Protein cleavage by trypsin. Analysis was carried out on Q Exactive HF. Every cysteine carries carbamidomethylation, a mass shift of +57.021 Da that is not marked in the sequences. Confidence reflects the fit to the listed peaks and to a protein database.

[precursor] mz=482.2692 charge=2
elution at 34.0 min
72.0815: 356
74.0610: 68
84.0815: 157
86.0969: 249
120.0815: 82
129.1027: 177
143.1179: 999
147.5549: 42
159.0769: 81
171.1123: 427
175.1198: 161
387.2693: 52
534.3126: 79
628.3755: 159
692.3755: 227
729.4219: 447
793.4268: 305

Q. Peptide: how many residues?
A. 9 residues in total.

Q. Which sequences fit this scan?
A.
#1 AVTGTM[Oxidation]LVR (high, 99%)

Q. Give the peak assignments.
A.
y1: 175.1198
y3: 387.2693
y4: 534.3126
y6: 692.3755
y7: 793.4268
b2: 171.1123
y6-64: 628.3755
y7-64: 729.4219
a2: 143.1179
int(TG): 159.0769
V immonium: 72.0815
T immonium: 74.0610
L/I immonium: 86.0969

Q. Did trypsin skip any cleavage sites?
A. It has none.

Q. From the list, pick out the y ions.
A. y1, y3, y4, y6 and y7.

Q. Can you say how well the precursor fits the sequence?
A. Calculated m/z 482.2682 implies an error of +2.0 ppm.